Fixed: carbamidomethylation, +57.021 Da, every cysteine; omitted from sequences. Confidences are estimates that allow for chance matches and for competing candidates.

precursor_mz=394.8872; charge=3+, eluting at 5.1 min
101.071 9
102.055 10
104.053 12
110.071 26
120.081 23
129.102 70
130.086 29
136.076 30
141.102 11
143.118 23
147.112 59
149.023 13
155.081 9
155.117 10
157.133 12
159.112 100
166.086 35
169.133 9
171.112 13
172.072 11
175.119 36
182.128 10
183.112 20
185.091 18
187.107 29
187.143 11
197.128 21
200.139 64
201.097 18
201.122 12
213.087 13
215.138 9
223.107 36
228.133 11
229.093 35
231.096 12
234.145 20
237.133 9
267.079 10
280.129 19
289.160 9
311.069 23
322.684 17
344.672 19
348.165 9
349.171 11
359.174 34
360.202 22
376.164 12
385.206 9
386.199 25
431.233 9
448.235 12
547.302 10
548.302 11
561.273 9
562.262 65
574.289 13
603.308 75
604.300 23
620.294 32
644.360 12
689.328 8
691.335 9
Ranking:
1. KATTHPVVSDK: secure, 99%
Modifications: none; Formula: C51H87N15O17; Mass error: -0.6 ppm; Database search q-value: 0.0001
Peak identities: 147.112 [y1]; 349.171 [y3]; 448.235 [y4]; 547.302 [y5]; 644.360 [y6]; 322.684 [y6^2]; 200.139 [b2]; 129.102 [y1-H2O]; 130.086 [y1-NH3]; 166.086 [y3-H2O^2]; 182.128 [b2-H2O]; 183.112 [b2-NH3]; 385.206 [b4-NH3]; 110.071 [immonium H]

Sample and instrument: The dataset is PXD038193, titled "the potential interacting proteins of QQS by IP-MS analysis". Sample origin: Arabidopsis thaliana. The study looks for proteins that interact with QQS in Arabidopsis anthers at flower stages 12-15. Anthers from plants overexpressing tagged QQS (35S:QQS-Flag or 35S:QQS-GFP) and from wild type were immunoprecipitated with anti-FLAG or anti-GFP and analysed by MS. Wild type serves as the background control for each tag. The sample: material: anthers; time: flower stage 12-15; genotype: wild type; extract: anti-FLAG immunoprecipitation. Cleaved with trypsin. Spectra were acquired by HCD fragmentation; the instrument was LTQ.